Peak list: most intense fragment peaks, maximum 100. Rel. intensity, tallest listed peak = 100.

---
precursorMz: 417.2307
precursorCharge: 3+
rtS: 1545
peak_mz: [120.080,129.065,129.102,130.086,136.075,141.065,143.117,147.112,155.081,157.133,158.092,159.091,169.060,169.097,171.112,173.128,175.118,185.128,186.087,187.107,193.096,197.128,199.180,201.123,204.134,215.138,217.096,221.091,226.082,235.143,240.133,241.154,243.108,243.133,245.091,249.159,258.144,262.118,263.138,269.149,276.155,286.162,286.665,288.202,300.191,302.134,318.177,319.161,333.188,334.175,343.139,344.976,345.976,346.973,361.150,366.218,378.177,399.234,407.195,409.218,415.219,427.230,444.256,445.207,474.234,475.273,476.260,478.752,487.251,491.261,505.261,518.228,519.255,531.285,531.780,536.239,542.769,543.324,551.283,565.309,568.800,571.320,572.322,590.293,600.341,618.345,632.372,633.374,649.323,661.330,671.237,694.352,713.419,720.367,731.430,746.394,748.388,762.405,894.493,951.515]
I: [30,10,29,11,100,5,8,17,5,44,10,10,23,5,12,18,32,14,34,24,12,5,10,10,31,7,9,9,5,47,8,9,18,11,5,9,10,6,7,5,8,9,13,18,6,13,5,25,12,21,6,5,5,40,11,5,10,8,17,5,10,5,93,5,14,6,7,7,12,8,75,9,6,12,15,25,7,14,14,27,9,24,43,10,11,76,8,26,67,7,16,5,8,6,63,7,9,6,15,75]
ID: IGQGYLIK(+58.01)DGK (more likely than not)
Fragment assignments: y1 at 147.11; y2 at 204.13; y3 at 319.16; y4 at 505.26; y5 at 618.35; y6 at 731.43; y6²⁺ at 366.22; y7 at 894.49; y8 at 951.52; y8²⁺ at 476.26; y10²⁺ at 568.80; b2 at 171.11; b5 at 519.26; y1-H2O at 129.10; y1-NH3 at 130.09; y2-NH3 at 187.11; y3-NH3 at 302.13; y4-H2O at 487.25; y6-H2O at 713.42; y9-H2O²⁺ at 531.29; y9-NH3²⁺ at 531.78; a2 at 143.12; a5 at 491.26; GQG internal at 243.11; GYL internal at 334.18; IK(+58.01)D internal at 415.22; imm Y at 136.08

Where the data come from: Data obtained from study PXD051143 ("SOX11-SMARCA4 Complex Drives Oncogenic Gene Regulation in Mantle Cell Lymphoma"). Sample: Homo sapiens. Recorded for this sample: strain: JVM2; material: nuclear protein extract; genotype: BioID2-SOX11 fusion; treatment: doxycycline 0.1 ug/mL and biotin 50 uM; time: 24 h; extract: streptavidin pull-down of biotinylated proteins. The peptides result from digestion with trypsin. The instrument was Orbitrap Fusion Lumos, and the fragmentation method was HCD.